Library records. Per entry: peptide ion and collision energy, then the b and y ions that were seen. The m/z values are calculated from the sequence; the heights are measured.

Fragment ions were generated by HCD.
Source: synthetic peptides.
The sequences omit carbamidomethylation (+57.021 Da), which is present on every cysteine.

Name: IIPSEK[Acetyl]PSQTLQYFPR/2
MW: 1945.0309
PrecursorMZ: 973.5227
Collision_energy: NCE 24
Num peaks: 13
227.175 1 b2
272.172 3 y2
419.240 2 y3
582.303 1 y4
703.875 3 y11^2
710.408 4 b6
768.396 1 y12^2
860.439 100 y14^2
916.981 2 y15^2
924.494 2 y7
1236.637 20 y10
1406.743 3 y11
1719.870 3 y14

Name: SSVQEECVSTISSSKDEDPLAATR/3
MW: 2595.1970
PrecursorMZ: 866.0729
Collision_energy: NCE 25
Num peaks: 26
175.071 7 b2
274.140 7 b3
314.692 2 y6^2
402.198 15 b4
531.241 12 b5
601.804 5 y11^2
628.378 24 y6
645.320 7 y12^2
660.284 7 b6
688.836 29 y13^2
743.405 5 y7
745.378 7 y14^2
795.902 12 y15^2
839.418 41 y16^2
872.447 2 y8
888.952 20 y17^2
919.383 5 b8
968.968 44 y18^2
984.921 5 b18^2
987.474 5 y9
1033.489 66 y19^2
1089.989 7 b20^2
1098.010 100 y20^2
1162.040 54 y21^2
1211.550 7 b23^2
1376.665 5 y13

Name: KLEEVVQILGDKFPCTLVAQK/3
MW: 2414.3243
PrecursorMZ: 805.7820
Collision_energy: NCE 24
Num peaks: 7
596.331 25 y10^2
750.427 100 b13^2
909.003 25 y16^2
916.492 100 y8
1063.560 25 y9
1087.580 75 y19^2
1144.122 75 y20^2

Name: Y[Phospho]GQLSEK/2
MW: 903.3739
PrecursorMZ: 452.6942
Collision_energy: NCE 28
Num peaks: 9
147.113 67 y1
276.155 21 y2
301.058 32 b2
363.187 100 y3
429.117 38 b3
476.271 63 y4
542.201 3 b4
604.330 23 y5
661.352 53 y6

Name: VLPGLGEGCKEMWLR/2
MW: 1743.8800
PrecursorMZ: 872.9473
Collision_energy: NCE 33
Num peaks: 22
175.119 8 y1
213.160 3 b2
288.203 2 y2
367.234 1 b4
474.282 2 y3
506.268 3 b10^2
540.260 2 y8^2
605.323 4 y4
633.292 7 y10^2
689.834 7 y11^2
718.345 10 y12^2
734.365 4 y5
766.871 100 y13^2
823.413 7 y14^2
862.460 3 y6
1022.491 2 y7
1079.512 11 y8
1208.555 4 y9
1265.577 15 y10
1378.661 2 y11
1435.682 5 y12
1532.735 10 y13

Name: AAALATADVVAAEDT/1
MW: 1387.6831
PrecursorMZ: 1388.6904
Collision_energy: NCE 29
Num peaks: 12
143.081 3 b2
214.119 14 b3
327.203 26 b4
398.240 41 b5
499.287 27 b6
506.209 4 y5
570.325 20 b7
685.352 79 b8
784.420 100 b9
883.488 56 b10
954.525 22 b11
1025.563 7 b12